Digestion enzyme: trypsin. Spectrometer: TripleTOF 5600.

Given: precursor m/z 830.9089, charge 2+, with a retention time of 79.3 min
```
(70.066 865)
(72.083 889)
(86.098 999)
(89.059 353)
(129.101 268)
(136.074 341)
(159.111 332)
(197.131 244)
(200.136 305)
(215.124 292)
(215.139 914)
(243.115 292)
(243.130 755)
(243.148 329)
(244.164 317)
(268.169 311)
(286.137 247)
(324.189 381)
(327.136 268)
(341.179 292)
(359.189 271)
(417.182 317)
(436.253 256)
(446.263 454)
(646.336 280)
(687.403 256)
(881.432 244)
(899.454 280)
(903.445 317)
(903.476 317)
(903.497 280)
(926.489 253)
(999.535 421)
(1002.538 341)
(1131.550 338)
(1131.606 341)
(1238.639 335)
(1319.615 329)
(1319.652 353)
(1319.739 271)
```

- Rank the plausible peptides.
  {"EIVGMEVTDQIAIDK": "99%"}

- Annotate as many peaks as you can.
  y4 446.263
y6 687.403
y8 903.476
y9 1002.538
y10 1131.606
y12 1319.652
b2 243.130
y1-H2O 129.101
b3-H2O 324.189
a2 215.139
int VGME 417.182
Imm-V 72.083
Imm-L/I 86.098

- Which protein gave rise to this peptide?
  Enolase (eno, A0A317GFU2, Limosilactobacillus reuteri), residues 78 to 92.

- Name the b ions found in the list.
  b2.

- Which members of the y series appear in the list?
  y4, y6, y8, y9, y10 and y12.

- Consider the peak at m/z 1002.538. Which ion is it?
  Peak at m/z 1002.538, assigned y9: the last 9 residues (VTDQIAIDK), charge 1+.